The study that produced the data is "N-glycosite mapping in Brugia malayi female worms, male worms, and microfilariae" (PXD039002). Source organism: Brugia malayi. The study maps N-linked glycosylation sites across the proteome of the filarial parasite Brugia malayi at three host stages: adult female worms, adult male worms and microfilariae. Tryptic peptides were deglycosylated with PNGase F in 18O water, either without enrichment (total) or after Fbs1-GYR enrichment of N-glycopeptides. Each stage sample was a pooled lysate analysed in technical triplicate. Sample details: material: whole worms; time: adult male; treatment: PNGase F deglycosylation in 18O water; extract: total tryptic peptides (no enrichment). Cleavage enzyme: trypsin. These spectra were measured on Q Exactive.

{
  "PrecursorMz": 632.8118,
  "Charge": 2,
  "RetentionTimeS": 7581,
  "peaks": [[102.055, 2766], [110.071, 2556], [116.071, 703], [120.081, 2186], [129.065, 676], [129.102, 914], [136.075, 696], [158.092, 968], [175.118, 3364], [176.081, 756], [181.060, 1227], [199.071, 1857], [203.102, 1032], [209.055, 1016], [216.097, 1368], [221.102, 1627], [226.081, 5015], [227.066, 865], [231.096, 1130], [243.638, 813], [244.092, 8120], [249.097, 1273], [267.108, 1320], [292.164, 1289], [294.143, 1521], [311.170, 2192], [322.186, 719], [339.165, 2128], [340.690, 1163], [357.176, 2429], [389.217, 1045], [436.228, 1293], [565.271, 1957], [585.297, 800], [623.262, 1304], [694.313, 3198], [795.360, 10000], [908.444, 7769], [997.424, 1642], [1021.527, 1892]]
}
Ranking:
#1 ENILTEENFR (confidence 99%)
Modified residues: none
Chemical formula: C54H85N15O20
Monoisotopic mass: 1263.6095 Da
Mass error: -0.4 ppm
Share of listed intensity explained: 69%
Bonds covered: 8 of 9
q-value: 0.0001
Order not fixed by the main ion series: E1-N2
Explained peaks: 102.055 -> a1, 120.081 -> F immonium, 158.092 -> y1-NH3, 175.118 -> y1, 203.102 -> int TE-CO, 216.097 -> a2, 226.081 -> b2-H2O, 227.066 -> b2-NH3, 231.096 -> int TE, 244.092 -> b2, 322.186 -> y2, 339.165 -> b3-H2O, 357.176 -> b3, 436.228 -> y3, 565.271 -> y4, 694.313 -> y5, 795.360 -> y6, 908.444 -> y7, 1021.527 -> y8